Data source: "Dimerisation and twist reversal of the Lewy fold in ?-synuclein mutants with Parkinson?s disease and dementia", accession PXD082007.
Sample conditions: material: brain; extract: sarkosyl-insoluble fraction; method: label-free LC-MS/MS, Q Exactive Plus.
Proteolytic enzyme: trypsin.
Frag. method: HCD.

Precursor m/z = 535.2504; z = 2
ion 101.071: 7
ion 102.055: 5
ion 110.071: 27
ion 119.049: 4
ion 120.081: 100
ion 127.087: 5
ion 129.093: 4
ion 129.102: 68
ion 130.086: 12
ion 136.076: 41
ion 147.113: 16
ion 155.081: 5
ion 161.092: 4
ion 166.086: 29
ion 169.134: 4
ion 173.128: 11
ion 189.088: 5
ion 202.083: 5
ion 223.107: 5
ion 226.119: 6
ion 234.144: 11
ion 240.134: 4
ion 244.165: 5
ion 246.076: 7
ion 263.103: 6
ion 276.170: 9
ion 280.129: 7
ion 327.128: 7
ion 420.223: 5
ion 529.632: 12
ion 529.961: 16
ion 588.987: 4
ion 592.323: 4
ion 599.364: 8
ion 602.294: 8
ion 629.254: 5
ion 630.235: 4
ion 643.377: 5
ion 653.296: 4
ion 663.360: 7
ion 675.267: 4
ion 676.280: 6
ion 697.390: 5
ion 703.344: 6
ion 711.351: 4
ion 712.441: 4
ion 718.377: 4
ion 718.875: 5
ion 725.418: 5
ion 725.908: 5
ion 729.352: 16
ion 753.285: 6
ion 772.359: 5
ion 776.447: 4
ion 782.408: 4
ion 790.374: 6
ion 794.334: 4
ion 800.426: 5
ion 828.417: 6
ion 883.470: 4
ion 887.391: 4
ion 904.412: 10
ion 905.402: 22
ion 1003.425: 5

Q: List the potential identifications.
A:
1) FKGPGDTSNF (98%)

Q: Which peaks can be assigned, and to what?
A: 120.081 imm. F, 166.086 y(1), 905.402 y(9)-NH3, 904.412 b(9), 276.170 b(2), 602.294 b(6), 327.128 internal GPGD, 280.129 y(2), 790.374 b(8), 263.103 y(2)-NH3, 703.344 b(7), 772.359 b(8)-H2O, 794.334 y(8), 887.391 b(9)-NH3

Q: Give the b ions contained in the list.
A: b2, b6, b7, b8 and b9.

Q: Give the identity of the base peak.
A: The ion observed at m/z 120.081 is imm. F. It represents the immonium ion of phenylalanine.

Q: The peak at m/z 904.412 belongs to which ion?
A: mz=904.412; ion=b(9); description=the first 9 residues (FKGPGDTSN), charge 1+